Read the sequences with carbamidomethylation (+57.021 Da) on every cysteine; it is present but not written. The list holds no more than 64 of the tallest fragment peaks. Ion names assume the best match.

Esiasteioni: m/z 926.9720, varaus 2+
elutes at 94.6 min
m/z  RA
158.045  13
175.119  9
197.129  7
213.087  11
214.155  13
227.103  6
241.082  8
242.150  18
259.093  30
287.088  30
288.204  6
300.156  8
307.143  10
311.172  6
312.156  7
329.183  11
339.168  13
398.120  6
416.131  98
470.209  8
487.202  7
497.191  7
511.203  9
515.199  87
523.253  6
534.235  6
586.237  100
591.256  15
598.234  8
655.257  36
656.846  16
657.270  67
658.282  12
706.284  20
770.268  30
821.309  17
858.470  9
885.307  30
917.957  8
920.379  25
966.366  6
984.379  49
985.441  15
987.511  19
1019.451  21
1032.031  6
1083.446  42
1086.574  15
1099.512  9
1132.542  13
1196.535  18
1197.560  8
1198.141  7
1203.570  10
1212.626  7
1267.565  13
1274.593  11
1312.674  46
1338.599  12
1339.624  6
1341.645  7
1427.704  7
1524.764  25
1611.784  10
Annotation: 1312.674 is y11 | 1524.764 is y13 | 987.511 is y8 | 242.150 is b2 | 656.846 is y11(2+) | 1086.574 is y9 | 214.155 is a2 | 329.183 is b3 | 1611.784 is y14 | 175.119 is y1 | 858.470 is y7 | 917.957 is p-H2O(2+) | 1427.704 is y12 | 312.156 is b3-NH3 | 311.172 is b3-H2O | 523.253 is b5-H2O | 288.204 is y2
Top hit: QLSPDPEVEEQLAELR, secure, 99%
Modifications: none | Theoretical neutral mass: 1851.9214 Da | Explained intensity: 19% | Cleavages seen: 9 of 15 | Neutral mass: 1851.929 Da | Residues the ladder does not order: Q1-L2, P6-E7, E10-E14

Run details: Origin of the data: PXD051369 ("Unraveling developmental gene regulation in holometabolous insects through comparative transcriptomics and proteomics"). Derived from Bombyx mori. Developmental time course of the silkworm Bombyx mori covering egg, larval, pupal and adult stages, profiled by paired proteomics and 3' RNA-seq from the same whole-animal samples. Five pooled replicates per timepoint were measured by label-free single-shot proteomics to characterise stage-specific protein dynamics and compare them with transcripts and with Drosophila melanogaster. Sample details: material: whole animal; time: pupa, day 3 post-pupation; stage: pupa. The peptides result from digestion with trypsin. Acquired on Orbitrap Exploris 480 with HCD.